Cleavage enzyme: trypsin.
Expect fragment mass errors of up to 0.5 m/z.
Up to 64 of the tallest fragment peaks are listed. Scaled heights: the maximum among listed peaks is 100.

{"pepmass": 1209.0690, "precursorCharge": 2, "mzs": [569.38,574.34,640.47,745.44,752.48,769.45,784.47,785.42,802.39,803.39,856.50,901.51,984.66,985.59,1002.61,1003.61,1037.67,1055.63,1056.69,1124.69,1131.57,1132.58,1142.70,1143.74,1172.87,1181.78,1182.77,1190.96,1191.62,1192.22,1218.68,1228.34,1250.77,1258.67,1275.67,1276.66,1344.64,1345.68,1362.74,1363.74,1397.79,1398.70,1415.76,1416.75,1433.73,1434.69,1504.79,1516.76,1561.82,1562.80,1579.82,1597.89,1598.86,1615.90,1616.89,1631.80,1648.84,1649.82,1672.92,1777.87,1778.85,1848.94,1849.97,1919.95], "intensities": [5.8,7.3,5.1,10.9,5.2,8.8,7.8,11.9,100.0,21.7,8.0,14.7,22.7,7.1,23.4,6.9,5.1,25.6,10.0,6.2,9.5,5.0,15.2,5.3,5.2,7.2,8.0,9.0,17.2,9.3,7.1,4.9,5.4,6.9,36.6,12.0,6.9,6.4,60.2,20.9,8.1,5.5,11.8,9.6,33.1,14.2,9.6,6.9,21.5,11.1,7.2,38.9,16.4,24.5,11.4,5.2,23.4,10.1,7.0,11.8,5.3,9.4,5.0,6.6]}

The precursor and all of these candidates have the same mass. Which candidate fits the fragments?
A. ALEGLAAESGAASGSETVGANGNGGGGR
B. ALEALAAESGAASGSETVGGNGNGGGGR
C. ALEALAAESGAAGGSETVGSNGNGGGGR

Answer: B
Matched b and y fragment ions: 1 for A, 28 for B and 16 for C.

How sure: 0.99
Annotation: 802.39 -> y10; 1362.74 -> y16; 1597.89 -> b18-H2O; 1275.67 -> y15; 1433.73 -> y17; 1055.63 -> b12; 1615.90 -> b18; 1648.84 -> y20; 1002.61 -> y12; 984.66 -> b11; 803.39 -> y10 isotope; 1561.82 -> y19; 1363.74 -> y16 isotope; 1598.86 -> b18-H2O isotope; 1142.70 -> b13; 901.51 -> y11; 1434.69 -> y17 isotope; 1276.66 -> y15 isotope; 785.42 -> y10-NH3; 1415.76 -> b16; 1777.87 -> y21; 1616.89 -> b18 isotope; 1562.80 -> y19 isotope; 745.44 -> y9; 1649.82 -> y20 isotope; 1056.69 -> b12 isotope; 1504.79 -> y18; 1131.57 -> y13; 1848.94 -> y22; 769.45 -> b8; 1397.79 -> b16-H2O; 856.50 -> b9; 784.47 -> y10-H2O; 574.34 -> y7; 1181.78 -> b14-H2O; 1218.68 -> y14; 1672.92 -> b19; 1344.64 -> y16-H2O; 1003.61 -> y12 isotope; 1516.76 -> b17; 1919.95 -> y23; 1124.69 -> b13-H2O; 569.38 -> b6; 1398.70 -> b16-H2O isotope; 1778.85 -> y21 isotope; 1143.74 -> b13 isotope; 1631.80 -> y20-NH3; 752.48 -> b8-NH3; 1037.67 -> b12-H2O; 640.47 -> b7; 1132.58 -> y13 isotope; 1849.97 -> y22 isotope